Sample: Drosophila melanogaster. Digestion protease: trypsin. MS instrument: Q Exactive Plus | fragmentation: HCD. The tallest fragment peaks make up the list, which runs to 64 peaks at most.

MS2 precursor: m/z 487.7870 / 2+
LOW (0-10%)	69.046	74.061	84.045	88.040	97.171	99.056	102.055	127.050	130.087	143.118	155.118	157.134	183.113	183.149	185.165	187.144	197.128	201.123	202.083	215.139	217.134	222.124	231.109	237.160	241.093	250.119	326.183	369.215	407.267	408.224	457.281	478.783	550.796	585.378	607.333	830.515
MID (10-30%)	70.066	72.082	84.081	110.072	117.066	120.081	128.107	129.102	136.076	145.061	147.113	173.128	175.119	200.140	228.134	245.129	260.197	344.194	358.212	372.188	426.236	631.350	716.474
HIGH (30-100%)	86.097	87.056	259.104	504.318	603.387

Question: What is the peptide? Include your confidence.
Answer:
  GSNIVPFLK (0.99)

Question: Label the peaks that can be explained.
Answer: y4 = 504.32; immonium L/I = 86.10; immonium N = 87.06; y5 = 603.39; b3 = 259.10; immonium V = 72.08; immonium F = 120.08; immonium P = 70.07; y1-H2O = 129.10; internal-NI-CO = 200.14; y1 = 147.11; a4 = 344.19; a2 = 117.07; b2 = 145.06; immonium K-NH3 = 84.08; y2 = 260.20; internal-PF = 245.13; internal-PFL = 358.21; y6 = 716.47; internal-NI = 228.13; b4 = 372.19; y7 = 830.52; y1-NH3 = 130.09; b3-H2O = 241.09; p-H2O²⁺ = 478.78; internal-SN = 202.08; internal-PF-CO = 217.13; y3 = 407.27; internal-IVPF = 457.28; b2-H2O = 127.05; internal-VP = 197.13; a3 = 231.11

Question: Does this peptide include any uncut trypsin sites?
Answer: None.

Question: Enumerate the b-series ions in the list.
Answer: b2, b3 and b4.